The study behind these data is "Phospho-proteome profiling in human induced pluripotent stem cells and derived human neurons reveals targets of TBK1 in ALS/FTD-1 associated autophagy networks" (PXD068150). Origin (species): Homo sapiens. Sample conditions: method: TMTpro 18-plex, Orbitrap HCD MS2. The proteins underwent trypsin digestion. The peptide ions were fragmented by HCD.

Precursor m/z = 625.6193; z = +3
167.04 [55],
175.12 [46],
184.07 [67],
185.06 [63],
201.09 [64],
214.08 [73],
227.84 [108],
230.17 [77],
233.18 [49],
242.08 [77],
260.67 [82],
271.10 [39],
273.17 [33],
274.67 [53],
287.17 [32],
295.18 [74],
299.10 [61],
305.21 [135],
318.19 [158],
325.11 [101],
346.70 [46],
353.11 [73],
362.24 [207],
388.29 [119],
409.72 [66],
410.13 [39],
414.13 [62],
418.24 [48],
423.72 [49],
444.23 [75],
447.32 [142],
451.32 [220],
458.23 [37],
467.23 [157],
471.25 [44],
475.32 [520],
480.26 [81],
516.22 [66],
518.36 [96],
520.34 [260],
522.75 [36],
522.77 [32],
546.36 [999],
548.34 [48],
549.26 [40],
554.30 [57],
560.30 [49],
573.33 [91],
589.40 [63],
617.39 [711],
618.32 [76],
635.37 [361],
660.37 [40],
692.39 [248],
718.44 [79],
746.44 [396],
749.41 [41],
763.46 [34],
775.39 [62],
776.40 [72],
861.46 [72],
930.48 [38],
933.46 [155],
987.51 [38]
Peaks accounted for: [(201.09, "internal-AE"), (260.67, "y2-H3PO4^2+"), (305.21, "cleaved tag"), (318.19, "y3-H3PO4^2+"), (346.70, "y4-H3PO4^2+"), (362.24, "b1"), (447.32, "a2"), (451.32, "y1"), (475.32, "b2"), (516.22, "y7-H3PO4^2+"), (518.36, "a3"), (520.34, "y2-H3PO4"), (546.36, "b3"), (589.40, "a4"), (617.39, "b4"), (618.32, "y2"), (635.37, "y3-H3PO4"), (692.39, "y4-H3PO4"), (718.44, "a5"), (746.44, "b5"), (749.41, "y5-H3PO4"), (861.46, "b6"), (930.48, "b7-H3PO4"), (987.51, "b8-H3PO4")]
Best match: (+304.21)-GLAAEDS(+79.97)GGDS(+79.97)K(+304.21)
Probability: 0.99
PTMs: a TMTpro tag on the N-terminus, phosphorylation on S7, phosphorylation on S11 and a TMTpro tag on K12; Elemental formula: C59[13C]14H123N15[15N]4O33P2; Calculated mass: 1873.8357 Da; Precursor mass error: +0.2 ppm; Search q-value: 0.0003; Protein match: N-alpha-acetyltransferase 10 (NAA10, P41227); Position in protein: 199-210; Species: Homo sapiens